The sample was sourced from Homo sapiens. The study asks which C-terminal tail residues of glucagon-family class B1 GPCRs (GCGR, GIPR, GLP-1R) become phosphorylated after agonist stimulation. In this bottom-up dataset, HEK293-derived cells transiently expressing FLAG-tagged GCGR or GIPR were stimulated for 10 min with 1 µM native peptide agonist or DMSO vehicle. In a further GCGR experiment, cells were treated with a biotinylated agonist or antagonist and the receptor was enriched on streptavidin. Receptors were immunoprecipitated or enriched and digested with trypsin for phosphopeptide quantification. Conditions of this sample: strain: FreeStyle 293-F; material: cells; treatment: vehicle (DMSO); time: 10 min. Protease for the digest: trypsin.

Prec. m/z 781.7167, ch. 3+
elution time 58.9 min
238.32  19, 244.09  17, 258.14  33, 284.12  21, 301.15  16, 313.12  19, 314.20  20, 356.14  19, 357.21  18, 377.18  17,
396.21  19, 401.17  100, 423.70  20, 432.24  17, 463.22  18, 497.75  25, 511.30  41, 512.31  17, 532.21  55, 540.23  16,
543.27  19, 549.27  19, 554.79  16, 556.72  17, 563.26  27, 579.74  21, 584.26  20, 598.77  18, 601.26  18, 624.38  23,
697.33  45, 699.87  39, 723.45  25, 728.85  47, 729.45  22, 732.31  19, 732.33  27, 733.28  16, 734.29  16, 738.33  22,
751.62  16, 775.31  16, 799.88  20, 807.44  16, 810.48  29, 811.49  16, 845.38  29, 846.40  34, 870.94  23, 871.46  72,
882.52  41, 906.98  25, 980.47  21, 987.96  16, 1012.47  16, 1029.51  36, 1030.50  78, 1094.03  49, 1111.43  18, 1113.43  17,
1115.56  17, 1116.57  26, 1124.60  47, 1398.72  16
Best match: [Carbamidomethyl]-VEDMAELTC[Carbamidomethyl]LNEASVLHNLK (confidence 90%)
Formula: C98H163N27O35S2
Monoisotopic mass: 2342.1246 Da
Error: +1.6 ppm
Bonds covered: 11 of 19
Order not fixed by the main ion series: E6-L7, T8-L10, N11-A13, H17-K20
Annotation:
238.32  19 "unknown", 244.09  17 "unknown", 258.14  33 "a2", 284.12  21 "unknown", 301.15  16 "unknown", 313.12  19 "unknown", 314.20  20 "unknown", 356.14  19 "unknown", 357.21  18 "y3-NH3", 377.18  17 "unknown",
396.21  19 "unknown", 401.17  100 "b3", 423.70  20 "unknown", 432.24  17 "unknown", 463.22  18 "unknown", 497.75  25 "unknown", 511.30  41 "y4", 512.31  17 "unknown", 532.21  55 "b4", 540.23  16 "unknown",
543.27  19 "unknown", 549.27  19 "unknown", 554.79  16 "unknown", 556.72  17 "unknown", 563.26  27 "unknown", 579.74  21 "unknown", 584.26  20 "unknown", 598.77  18 "unknown", 601.26  18 "unknown", 624.38  23 "y5",
697.33  45 "unknown", 699.87  39 "unknown", 723.45  25 "y6", 728.85  47 "unknown", 729.45  22 "unknown", 732.31  19 "unknown", 732.33  27 "unknown", 733.28  16 "unknown", 734.29  16 "unknown", 738.33  22 "unknown",
751.62  16 "unknown", 775.31  16 "unknown", 799.88  20 "unknown", 807.44  16 "unknown", 810.48  29 "y7", 811.49  16 "unknown", 845.38  29 "b7", 846.40  34 "unknown", 870.94  23 "y15^2", 871.46  72 "unknown",
882.52  41 "unknown", 906.98  25 "unknown", 980.47  21 "unknown", 987.96  16 "unknown", 1012.47  16 "unknown", 1029.51  36 "y18^2", 1030.50  78 "unknown", 1094.03  49 "y19^2", 1111.43  18 "unknown", 1113.43  17 "unknown",
1115.56  17 "unknown", 1116.57  26 "unknown", 1124.60  47 "y10", 1398.72  16 "unknown"